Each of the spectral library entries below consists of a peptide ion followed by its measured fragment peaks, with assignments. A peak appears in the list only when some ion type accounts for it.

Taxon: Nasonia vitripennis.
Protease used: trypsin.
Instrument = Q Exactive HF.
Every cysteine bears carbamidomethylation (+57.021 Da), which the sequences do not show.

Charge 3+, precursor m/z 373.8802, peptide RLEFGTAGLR
86.097; I=691 imm(L/I)
102.055; I=91 imm(E)
120.081; I=1000 imm(F)
145.097; I=189 int. TA-CO
173.092; I=97 int. TA
175.119; I=215 y1
270.191; I=125 b2
278.664; I=115 y6-H2O^2
288.202; I=80 y2
345.224; I=527 y3
367.877; I=84 precursor-H2O^3
371.239; I=100 a3
399.234; I=503 b3
416.260; I=325 y4
518.309; I=97 a4
546.302; I=127 b4
556.320; I=184 y6-H2O
603.325; I=246 b5
Match confidence: 99%

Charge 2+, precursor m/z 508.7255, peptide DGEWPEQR
84.045; I=229 imm(E-H2O)
101.071; I=198 imm(Q)
102.055; I=319 imm(E)
159.091; I=1000 imm(W)
173.056; I=224 b2
175.119; I=532 y1
265.137; I=102 y4^2
302.099; I=244 b3
303.177; I=200 y2
529.272; I=957 y4
715.350; I=223 y5
Match confidence: 99%